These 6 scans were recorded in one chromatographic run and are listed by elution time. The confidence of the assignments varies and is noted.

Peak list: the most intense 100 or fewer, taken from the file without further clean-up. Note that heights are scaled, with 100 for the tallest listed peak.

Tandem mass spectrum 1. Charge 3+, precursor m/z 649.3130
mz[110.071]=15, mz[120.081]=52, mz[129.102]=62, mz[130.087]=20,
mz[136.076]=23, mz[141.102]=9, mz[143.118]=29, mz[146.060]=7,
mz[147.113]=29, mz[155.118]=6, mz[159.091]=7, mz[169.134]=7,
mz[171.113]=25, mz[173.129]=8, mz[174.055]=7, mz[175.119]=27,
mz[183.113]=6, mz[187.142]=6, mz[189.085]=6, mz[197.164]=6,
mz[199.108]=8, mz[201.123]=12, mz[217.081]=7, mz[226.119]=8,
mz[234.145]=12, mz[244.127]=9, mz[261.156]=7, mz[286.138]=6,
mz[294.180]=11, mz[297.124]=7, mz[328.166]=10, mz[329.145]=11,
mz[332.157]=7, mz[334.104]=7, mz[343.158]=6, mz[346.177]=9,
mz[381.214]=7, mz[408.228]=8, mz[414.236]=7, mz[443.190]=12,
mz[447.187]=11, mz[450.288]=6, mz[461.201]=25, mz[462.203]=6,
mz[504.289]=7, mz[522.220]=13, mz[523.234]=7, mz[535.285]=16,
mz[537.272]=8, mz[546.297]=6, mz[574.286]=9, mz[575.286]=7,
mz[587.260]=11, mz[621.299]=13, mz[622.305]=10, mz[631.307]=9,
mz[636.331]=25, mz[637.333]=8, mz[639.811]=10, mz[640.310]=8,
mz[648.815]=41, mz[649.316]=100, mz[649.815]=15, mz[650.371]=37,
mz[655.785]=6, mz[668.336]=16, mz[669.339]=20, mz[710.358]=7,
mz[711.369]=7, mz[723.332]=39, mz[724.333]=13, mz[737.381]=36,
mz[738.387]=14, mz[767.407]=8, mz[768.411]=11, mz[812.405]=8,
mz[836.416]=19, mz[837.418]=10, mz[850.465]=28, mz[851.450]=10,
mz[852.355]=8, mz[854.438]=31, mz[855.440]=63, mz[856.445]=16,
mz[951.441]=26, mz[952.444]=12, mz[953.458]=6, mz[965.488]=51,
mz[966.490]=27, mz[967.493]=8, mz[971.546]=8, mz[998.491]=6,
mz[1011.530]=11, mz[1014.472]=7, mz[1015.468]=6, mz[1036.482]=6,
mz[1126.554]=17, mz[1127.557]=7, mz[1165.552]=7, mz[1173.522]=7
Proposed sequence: KVEDGEFWMSLSDFVR as its M+1 isotope (confidence 0.35)
Matched peaks: {"120.081": "Imm-F", "175.119": "y1", "159.091": "Imm-W"}

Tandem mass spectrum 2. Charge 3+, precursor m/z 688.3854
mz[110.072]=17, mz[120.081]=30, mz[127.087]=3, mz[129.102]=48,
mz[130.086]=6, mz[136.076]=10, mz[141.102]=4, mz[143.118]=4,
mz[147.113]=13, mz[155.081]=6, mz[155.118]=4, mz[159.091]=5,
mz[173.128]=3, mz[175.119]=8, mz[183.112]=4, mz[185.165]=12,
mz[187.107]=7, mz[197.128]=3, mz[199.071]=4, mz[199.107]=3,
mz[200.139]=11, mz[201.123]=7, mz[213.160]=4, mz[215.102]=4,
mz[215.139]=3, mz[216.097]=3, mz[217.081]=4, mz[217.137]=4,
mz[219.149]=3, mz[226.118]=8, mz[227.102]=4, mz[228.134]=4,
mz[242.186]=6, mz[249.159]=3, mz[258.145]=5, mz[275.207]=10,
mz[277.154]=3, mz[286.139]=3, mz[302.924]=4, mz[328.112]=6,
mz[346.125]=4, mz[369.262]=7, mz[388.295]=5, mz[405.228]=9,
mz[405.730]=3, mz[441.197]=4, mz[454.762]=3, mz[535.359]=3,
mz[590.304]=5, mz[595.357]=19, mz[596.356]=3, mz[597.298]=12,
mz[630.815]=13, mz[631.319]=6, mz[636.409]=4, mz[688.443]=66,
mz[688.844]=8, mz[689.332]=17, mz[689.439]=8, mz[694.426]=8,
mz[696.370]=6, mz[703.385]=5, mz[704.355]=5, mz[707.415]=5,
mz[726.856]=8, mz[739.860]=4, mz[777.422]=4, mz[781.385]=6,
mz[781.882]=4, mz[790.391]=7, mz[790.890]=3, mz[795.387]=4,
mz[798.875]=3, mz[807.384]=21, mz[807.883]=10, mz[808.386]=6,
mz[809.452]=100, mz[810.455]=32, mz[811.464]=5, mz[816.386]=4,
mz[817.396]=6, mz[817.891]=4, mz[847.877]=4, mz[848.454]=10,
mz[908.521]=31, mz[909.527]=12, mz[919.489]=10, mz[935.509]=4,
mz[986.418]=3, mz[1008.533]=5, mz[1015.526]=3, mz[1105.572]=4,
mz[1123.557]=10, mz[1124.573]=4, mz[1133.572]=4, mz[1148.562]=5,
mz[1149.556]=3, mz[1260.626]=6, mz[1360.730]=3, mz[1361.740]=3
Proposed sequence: [Delta:H(2)C(2)]-AGAVGAHLPASGLDIFGDLKK (confidence 0.65)
Matched peaks: {"129.102": "y1-H2O", "120.081": "Imm-F", "110.072": "Imm-H", "147.113": "y1", "275.207": "y2", "226.118": "b3", "155.081": "b2", "130.086": "y1-NH3", "707.415": "y6", "388.295": "y3", "703.385": "b8", "590.304": "b7", "935.509": "y8", "1360.730": "y13", "127.087": "a2", "1015.526": "b12", "1361.740": "y13 isotope"}

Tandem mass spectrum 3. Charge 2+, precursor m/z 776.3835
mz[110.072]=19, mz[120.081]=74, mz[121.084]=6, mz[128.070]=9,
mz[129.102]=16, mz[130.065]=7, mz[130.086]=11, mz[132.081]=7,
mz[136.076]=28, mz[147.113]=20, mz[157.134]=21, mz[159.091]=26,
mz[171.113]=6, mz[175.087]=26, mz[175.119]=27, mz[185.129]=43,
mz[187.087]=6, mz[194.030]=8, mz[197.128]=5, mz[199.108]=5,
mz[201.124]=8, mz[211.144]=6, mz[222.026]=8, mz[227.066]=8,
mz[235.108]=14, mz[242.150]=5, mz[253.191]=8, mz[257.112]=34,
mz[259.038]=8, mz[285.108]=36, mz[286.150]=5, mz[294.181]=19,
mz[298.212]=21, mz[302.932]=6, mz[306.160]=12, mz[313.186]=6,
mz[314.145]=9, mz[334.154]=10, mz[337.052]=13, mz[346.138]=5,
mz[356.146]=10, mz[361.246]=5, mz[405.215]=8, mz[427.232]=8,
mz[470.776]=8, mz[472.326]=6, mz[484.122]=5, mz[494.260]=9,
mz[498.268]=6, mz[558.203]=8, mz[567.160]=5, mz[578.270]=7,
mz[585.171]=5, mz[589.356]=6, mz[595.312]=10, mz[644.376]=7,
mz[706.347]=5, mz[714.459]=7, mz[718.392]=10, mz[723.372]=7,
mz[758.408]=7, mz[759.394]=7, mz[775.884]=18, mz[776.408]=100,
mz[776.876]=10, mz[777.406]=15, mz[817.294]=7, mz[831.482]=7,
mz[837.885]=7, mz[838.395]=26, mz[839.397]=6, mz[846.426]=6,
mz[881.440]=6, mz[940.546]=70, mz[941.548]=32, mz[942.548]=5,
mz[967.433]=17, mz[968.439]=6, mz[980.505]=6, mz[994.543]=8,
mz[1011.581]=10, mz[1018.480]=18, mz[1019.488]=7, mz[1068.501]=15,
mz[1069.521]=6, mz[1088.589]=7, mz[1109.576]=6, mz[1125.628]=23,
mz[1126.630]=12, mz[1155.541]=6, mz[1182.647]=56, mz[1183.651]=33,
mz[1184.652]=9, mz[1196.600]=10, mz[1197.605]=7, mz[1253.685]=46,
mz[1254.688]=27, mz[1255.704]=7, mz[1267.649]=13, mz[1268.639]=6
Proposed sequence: [Delta:H(2)C(2)]-EEASDYLELDTIK (confidence 0.90)
Matched intensity: 17%
Protein: Endoplasmin (HSP90B1, P14625)
Protein's organism: Homo sapiens
Matched peaks: {"285.108": "b2", "257.112": "a2", "136.076": "Imm-Y", "147.113": "y1", "129.102": "y1-H2O", "1267.649": "y11", "130.086": "y1-NH3", "1196.600": "y10", "718.392": "y6", "356.146": "b3", "128.070": "a1", "994.543": "y8", "558.203": "b5", "831.482": "y7", "1197.605": "y10 isotope", "1109.576": "y9", "589.356": "y5", "361.246": "y3"}

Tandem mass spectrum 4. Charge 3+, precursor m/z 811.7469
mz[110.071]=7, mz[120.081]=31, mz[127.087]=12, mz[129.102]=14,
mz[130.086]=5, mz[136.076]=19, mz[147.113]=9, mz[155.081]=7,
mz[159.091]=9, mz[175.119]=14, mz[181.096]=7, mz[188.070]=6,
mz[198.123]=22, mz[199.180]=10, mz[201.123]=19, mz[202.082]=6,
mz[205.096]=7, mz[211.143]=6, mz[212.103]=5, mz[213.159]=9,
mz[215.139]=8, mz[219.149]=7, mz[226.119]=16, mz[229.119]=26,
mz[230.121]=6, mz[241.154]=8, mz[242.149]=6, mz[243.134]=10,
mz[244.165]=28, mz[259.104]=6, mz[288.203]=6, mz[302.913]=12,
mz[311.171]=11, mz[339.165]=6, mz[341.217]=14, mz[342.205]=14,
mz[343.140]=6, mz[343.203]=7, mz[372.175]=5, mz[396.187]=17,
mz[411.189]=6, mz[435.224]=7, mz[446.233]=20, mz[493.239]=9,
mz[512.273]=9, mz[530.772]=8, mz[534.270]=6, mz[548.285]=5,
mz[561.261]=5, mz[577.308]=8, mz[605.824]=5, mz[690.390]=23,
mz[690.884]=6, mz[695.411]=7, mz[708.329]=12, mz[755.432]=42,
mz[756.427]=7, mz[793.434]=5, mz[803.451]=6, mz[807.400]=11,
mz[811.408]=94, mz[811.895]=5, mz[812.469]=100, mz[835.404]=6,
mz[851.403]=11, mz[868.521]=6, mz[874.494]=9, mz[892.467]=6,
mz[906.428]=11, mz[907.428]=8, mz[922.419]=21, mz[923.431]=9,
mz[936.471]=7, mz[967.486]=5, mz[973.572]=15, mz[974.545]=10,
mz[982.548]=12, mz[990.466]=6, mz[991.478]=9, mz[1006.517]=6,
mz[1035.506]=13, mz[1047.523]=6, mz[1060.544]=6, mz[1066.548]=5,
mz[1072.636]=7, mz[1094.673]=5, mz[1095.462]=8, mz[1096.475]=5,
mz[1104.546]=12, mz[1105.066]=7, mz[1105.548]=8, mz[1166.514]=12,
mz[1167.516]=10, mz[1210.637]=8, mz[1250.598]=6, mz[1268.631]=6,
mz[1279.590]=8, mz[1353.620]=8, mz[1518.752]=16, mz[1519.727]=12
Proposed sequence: [Delta:H(2)C(2)]-QAPQTIHLPSGEILDVFDAAER (confidence 0.90)
Matched intensity: 23%
Protein: Cytoplasmic aconitate hydratase (ACO1, P21399)
Protein's organism: Homo sapiens
Matched peaks: {"120.081": "Imm-F", "690.390": "internal PQTIHL", "198.123": "a2", "922.419": "y8", "446.233": "y4", "1518.752": "y14", "226.119": "b2", "175.119": "y1", "1035.506": "y9", "708.329": "y6", "127.087": "a1", "1104.546": "y20 2+", "807.400": "y7", "577.308": "internal PQTIH", "110.071": "Imm-H", "155.081": "b1", "1047.523": "y19-NH3 2+", "1268.631": "b12-NH3", "534.270": "b5-H2O", "561.261": "y5"}

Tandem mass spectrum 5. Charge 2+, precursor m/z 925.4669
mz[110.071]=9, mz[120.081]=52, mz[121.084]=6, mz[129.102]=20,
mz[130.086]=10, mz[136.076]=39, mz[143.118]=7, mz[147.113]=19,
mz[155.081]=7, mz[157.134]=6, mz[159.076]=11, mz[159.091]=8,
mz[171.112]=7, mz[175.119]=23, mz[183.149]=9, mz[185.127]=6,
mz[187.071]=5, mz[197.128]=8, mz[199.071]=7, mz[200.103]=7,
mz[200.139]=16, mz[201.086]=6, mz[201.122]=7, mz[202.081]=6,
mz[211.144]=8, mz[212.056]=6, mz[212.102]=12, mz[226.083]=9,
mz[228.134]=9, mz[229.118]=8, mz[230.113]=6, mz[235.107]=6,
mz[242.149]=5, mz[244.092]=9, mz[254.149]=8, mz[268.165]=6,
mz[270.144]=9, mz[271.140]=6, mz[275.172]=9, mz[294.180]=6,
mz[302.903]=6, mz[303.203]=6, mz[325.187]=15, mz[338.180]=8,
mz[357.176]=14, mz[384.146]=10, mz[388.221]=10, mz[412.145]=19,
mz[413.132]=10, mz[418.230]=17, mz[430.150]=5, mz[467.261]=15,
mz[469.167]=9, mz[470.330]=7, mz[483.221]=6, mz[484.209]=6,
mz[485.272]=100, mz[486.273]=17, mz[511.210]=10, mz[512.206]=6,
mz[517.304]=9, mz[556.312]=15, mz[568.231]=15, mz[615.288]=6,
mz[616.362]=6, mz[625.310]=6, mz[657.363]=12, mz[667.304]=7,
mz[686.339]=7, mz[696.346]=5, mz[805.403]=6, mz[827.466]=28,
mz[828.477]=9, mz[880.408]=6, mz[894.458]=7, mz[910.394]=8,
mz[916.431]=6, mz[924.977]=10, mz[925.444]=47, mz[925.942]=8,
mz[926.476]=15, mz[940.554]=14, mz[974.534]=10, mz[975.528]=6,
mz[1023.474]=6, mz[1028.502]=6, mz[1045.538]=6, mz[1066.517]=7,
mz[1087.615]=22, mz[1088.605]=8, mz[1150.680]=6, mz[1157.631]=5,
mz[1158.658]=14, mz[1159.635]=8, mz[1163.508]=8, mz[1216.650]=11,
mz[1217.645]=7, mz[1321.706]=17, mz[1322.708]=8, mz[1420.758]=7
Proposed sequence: ENN[Deamidated]AVYAFLGLTAPPGSK (confidence 0.95)
Formula: C84H128N20O27
Matched intensity: 50%
Protein: Adapter SH3BGRL (SH3BGRL, O75368)
Protein's organism: Homo sapiens
Matched peaks: {"485.272": "y5", "120.081": "Imm-F", "136.076": "Imm-Y", "827.466": "y9", "1087.615": "y11", "129.102": "y1-H2O", "147.113": "y1", "412.145": "b4-H2O", "486.273": "y5 isotope", "1321.706": "y13", "467.261": "y5-H2O", "556.312": "y6", "1158.658": "y12", "940.554": "y10", "657.363": "y7", "159.076": "internal N[Deamidated]A-CO", "388.221": "y4", "130.086": "y1-NH3", "511.210": "b5-H2O", "413.132": "b4-NH3", "828.477": "y9 isotope", "244.092": "b2", "226.083": "b2-H2O", "270.144": "internal TAP", "910.394": "b8", "1322.708": "y13 isotope", "143.118": "internal AV-CO", "1420.758": "y14", "171.112": "internal AV", "155.081": "internal PG", "512.206": "b5-NH3", "121.084": "Imm-F isotope", "1023.474": "b9", "235.107": "internal YA", "430.150": "b4", "187.071": "internal N[Deamidated]A"}

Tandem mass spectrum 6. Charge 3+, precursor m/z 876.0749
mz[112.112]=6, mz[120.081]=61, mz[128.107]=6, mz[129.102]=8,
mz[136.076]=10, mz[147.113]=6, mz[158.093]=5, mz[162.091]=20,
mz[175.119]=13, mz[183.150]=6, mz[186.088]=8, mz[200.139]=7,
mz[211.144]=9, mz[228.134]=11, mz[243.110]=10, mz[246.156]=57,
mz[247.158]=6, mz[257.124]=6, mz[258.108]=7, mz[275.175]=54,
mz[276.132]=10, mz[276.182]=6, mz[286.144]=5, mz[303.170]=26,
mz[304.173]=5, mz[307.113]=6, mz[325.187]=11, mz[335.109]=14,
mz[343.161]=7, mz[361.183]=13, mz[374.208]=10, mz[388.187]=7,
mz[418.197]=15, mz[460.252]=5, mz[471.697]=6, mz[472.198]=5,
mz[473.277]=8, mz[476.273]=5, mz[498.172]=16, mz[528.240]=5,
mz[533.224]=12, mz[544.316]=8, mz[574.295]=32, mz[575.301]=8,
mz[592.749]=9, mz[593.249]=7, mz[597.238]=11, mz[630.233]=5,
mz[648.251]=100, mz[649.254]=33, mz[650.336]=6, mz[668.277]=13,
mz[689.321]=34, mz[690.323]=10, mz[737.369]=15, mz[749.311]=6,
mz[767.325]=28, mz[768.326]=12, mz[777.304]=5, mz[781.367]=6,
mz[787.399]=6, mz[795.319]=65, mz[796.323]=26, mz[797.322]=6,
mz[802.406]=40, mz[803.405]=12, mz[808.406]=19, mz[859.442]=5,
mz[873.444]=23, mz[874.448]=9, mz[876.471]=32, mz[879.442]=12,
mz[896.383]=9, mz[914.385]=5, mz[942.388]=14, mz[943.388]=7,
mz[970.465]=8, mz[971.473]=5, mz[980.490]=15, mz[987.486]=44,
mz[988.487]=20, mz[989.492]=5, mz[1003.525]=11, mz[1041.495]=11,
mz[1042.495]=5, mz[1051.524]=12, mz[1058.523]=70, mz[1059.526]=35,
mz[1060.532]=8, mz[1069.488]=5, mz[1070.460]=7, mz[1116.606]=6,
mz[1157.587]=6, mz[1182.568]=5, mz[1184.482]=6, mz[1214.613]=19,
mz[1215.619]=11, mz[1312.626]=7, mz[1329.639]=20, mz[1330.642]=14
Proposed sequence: [Delta:H(2)C(2)]-IYDDDFFQNLDGVANALDNVDAR (confidence 0.90)
Matched intensity: 73%
Protein: Ubiquitin-like modifier-activating enzyme 1 (UBA1, P22314)
Protein's organism: Homo sapiens
Matched peaks: {"648.251": "b5", "1058.523": "y10", "795.319": "b6", "120.081": "Imm-F", "246.156": "y2", "275.175": "a2", "987.486": "y9", "802.406": "y7", "1059.526": "y10 isotope", "689.321": "y6", "649.254": "b5 isotope", "574.295": "y5", "767.325": "a6", "796.323": "b6 isotope", "303.170": "b2", "873.444": "y8", "988.487": "y9 isotope", "1329.639": "y13", "1214.613": "y12", "418.197": "b3", "1330.642": "y13 isotope", "942.388": "b7", "361.183": "y3", "175.119": "y1", "803.405": "y7 isotope", "768.326": "a6 isotope", "533.224": "b4", "1041.495": "y10-NH3", "228.134": "internal NL", "1215.619": "y12 isotope", "243.110": "internal QN", "690.323": "y6 isotope", "136.076": "Imm-Y", "276.132": "internal FQ", "874.448": "y8 isotope", "575.301": "y5 isotope", "1060.532": "y10 2nd isotope", "970.465": "y9-NH3", "186.088": "internal AN", "200.139": "internal NL-CO", "343.161": "internal NLD", "943.388": "b7 isotope", "797.322": "b6 2nd isotope", "257.124": "internal ANA", "1184.482": "b9", "112.112": "a1", "276.182": "a2 isotope", "247.158": "y2 isotope", "1157.587": "y11", "304.173": "b2 isotope", "460.252": "y4", "989.492": "y9 2nd isotope", "158.093": "y1-NH3", "971.473": "y9-NH3 isotope", "777.304": "b6-H2O", "1042.495": "y10-NH3 isotope"}

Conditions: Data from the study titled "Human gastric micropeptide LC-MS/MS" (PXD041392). The analysed material came from Homo sapiens. Tissue or cells lysed in urea/thiourea/CHAPS buffer, sequential ultrafiltration (30, 10, 3 kDa); 3–10 kDa and <3 kDa fractions trypsin digested; nano C18 LC, data-dependent MS/MS on Orbitrap, Mascot search against ORF library. Sample conditions: extract: 3-10 kDa ultrafiltration fraction. The sample was digested using trypsin. Peptides were fragmented with HCD and the spectra were recorded on Orbitrap Fusion Lumos.